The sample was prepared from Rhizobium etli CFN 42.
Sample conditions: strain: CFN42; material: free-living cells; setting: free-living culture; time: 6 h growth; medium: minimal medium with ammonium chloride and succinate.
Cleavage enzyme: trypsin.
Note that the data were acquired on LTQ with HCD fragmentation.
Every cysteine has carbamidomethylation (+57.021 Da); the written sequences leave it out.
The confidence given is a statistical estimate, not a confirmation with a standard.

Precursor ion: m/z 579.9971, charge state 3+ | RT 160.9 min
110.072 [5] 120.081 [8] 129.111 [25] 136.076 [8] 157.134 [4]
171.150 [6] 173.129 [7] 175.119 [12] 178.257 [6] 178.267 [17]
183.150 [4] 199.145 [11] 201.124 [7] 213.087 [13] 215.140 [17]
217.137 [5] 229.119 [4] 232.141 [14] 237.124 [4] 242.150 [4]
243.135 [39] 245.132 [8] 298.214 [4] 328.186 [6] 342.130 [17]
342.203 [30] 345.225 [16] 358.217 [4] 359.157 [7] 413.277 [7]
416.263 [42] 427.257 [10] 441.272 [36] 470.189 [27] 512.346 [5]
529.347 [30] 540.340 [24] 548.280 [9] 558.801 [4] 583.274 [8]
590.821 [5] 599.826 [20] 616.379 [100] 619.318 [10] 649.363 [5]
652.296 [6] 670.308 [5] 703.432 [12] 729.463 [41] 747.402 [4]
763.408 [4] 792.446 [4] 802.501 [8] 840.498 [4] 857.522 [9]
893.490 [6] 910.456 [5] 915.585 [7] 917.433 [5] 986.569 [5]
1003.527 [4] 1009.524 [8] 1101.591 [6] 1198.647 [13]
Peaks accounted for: {"internal VV-CO": 171.150, "internal LS-CO": 173.129, "y1": 175.119, "internal VV": 199.145, "internal LS": 201.124, "internal PD": 213.087, "a2": 215.140, "internal EV": 229.119, "y2": 232.141, "internal QL": 242.150, "b2": 243.135, "internal VVV": 298.214, "internal EVV": 328.186, "internal PDE": 342.130, "b3": 342.203, "y3": 345.225, "a4": 413.277, "y4": 416.263, "internal EVVV": 427.257, "b4": 441.272, "internal PDEQ": 470.189, "a5": 512.346, "y5": 529.347, "b5": 540.340, "internal PDEQL": 583.274, "y11-H2O 2+": 590.821, "y11 2+": 599.826, "y6": 616.379, "y12 2+": 649.363, "internal PDEQLS": 670.308, "y7": 729.463, "y8-NH3": 840.498, "y8": 857.522, "y9": 986.569, "b9": 1009.524, "y10": 1101.591, "y11": 1198.647}
Likeliest peptide: IEVVVPDEQLSLAIGR [secure, 99%]
Molecular formula: C77H132N20O25
Calculated monoisotopic mass: 1736.9672 Da
Precursor error: +1.3 ppm
Matched intensity: 76%
Measured neutral mass: 1736.969 Da